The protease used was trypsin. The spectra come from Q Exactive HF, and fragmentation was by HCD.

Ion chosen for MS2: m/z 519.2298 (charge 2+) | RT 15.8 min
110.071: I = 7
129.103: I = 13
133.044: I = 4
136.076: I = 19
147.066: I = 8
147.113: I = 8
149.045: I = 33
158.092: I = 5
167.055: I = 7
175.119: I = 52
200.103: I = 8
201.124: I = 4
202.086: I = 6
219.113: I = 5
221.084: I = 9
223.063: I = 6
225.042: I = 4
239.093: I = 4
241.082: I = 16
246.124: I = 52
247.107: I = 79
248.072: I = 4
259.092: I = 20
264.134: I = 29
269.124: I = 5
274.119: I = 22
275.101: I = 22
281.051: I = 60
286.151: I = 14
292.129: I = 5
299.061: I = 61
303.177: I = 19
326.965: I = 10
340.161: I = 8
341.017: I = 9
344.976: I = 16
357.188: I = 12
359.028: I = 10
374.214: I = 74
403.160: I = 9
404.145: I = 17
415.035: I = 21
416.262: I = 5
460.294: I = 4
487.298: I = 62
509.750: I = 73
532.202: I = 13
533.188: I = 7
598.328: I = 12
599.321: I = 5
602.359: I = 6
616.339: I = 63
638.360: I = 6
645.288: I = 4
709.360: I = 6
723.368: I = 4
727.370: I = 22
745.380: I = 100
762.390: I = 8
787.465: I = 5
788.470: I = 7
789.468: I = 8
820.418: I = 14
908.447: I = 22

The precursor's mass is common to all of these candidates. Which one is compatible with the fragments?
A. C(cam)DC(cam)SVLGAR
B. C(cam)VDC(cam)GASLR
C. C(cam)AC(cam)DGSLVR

Selected: A, C(cam)DC(cam)SVLGAR.

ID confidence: almost certain, 99%
Explained peaks:
133.04 → a1
158.09 → y1-NH3
175.12 → y1
248.07 → a2
286.15 → y3-NH3
303.18 → y3
416.26 → y4
602.36 → y6
762.39 → y7